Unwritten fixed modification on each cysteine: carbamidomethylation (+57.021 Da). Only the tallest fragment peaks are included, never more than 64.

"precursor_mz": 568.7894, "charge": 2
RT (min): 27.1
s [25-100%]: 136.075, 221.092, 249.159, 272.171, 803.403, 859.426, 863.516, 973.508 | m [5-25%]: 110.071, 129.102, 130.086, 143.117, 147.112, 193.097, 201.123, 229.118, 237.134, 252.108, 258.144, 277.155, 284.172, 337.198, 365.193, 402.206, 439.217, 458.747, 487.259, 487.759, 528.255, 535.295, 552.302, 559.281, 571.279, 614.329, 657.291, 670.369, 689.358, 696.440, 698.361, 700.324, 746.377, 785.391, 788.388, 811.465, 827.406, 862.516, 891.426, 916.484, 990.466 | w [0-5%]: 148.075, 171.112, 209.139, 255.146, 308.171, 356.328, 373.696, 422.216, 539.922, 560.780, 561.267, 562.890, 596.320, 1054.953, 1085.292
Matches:
#1 YGLGGHLYEK	near certain
Elemental formula: C53H77N13O15 | Explained intensity: 64% | Bond coverage: 8 of 9 | Organism: Flavobacterium johnsoniae | Measured neutral mass: 1135.564 Da | Order not fixed by the main ion series: Y8-E9
Peak identities: 110.07 is imm(H), 129.10 is y1-H2O, 130.09 is y1-NH3, 136.08 is imm(Y), 143.12 is internal GL-CO, 147.11 is y1, 171.11 is internal GL, 193.10 is a2, 221.09 is b2, 249.16 is internal LY-CO, 252.11 is internal GGH, 258.14 is y2-H2O, 277.16 is internal LY, 308.17 is internal GHL, 365.19 is internal LGGH, 373.70 is y6 2+, 402.21 is y7 2+, 439.22 is y3, 458.75 is y8 2+, 487.26 is y9 2+, 487.76 is y9 2+ isotope, 552.30 is y4, 670.37 is a7, 689.36 is y5, 698.36 is b7, 746.38 is y6, 785.39 is y7-H2O, 803.40 is y7, 916.48 is y8, 973.51 is y9, 990.47 is b9

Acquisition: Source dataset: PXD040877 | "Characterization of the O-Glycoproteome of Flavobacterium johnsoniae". Sample source (organism): Flavobacterium johnsoniae UW101. Experimental condition: strain: UW101; extract: SDS-PAGE gel bands, trypsin digest. The digest was prepared with trypsin. Spectrometer: Orbitrap Fusion Lumos.